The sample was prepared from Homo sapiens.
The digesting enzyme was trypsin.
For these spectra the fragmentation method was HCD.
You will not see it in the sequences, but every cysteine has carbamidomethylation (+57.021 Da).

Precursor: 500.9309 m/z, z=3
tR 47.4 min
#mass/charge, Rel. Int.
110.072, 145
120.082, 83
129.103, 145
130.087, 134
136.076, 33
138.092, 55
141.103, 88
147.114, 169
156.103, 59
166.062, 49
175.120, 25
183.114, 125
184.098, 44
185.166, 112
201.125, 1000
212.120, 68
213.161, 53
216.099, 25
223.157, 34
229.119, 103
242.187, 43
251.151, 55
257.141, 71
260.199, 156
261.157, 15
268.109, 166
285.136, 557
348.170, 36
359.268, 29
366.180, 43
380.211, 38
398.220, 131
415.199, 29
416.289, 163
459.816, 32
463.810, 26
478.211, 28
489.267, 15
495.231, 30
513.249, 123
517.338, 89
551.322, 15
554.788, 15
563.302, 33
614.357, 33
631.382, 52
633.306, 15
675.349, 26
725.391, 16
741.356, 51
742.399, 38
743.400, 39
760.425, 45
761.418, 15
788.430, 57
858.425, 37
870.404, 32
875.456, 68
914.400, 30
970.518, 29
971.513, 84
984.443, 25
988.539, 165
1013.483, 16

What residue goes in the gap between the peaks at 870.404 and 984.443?
With a residue mass of 114.043, asparagine (N) matches the gap of 114.039.

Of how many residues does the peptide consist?
Length: 13 residues.

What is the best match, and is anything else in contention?
1) DLFHLDENTGVIK (99%)

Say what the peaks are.
201.13 → a2
285.14 → int FH
147.11 → y1
988.54 → y9
416.29 → y4
260.20 → y2
129.10 → y1-H2O
110.07 → immonium H
130.09 → y1-NH3
398.22 → int LFH
513.25 → b4
185.17 → int VI-CO
229.12 → b2
517.34 → y5
971.51 → y9-NH3
120.08 → immonium F
257.14 → int FH-CO
875.46 → y8
251.15 → int HL
213.16 → int VI
631.38 → y6
741.36 → b6
760.43 → y7
366.18 → int HLD
242.19 → y2-H2O
743.40 → y7-NH3
858.43 → y8-NH3
223.16 → int HL-CO
563.30 → y10(2+)
614.36 → y6-NH3
870.40 → b7
359.27 → y3
970.52 → y9-H2O
216.10 → int NT
984.44 → b8
554.79 → y10-NH3(2+)

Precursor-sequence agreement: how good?
Calc. m/z 500.9279, error +5.9 ppm.